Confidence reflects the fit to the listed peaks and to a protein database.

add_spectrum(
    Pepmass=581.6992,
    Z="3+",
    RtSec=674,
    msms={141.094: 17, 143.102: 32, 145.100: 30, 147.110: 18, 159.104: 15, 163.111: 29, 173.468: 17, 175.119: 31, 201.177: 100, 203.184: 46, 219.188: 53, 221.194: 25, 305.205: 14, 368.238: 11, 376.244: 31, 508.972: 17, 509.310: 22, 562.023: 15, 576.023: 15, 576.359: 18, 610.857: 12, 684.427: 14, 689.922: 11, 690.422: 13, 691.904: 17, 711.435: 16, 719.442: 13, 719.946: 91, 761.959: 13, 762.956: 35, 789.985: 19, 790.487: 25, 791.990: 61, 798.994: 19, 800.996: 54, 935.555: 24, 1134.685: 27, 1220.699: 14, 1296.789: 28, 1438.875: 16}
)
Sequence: (+304.21)-AK(+304.21)AEK(+304.21)QR
Confidence in the match: probable, 90%
PTMs: an iTRAQ 8-plex tag on the N-terminus, an iTRAQ 8-plex tag on K2 and an iTRAQ 8-plex tag on K5
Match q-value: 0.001
Measured neutral mass: 1742.076 Da
Order not shown by the fragments: A3-E4, K5-Q6
Identified fragments: 175.119 -> y1; 368.238 -> y3^2+; 376.244 -> b1; 576.023 -> prec-NH3^3+; 576.359 -> prec-NH3^3+ M+1; 684.427 -> y6^2+; 935.555 -> y5

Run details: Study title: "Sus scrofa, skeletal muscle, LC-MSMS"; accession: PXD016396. This sample is of Sus scrofa domesticus origin. The sample: run type: fraction series; strain: Duroc x Landrace x Large White crossbred; material: longissimus dorsi skeletal muscle; multiplexed diets: control (1.31% lysine), lysine deficiency (0.83% lysine), lysine rescue, pooled reference; fraction: 12. The proteins underwent trypsin digestion. Instrument used: Orbitrap Fusion. Fragmentation used: HCD.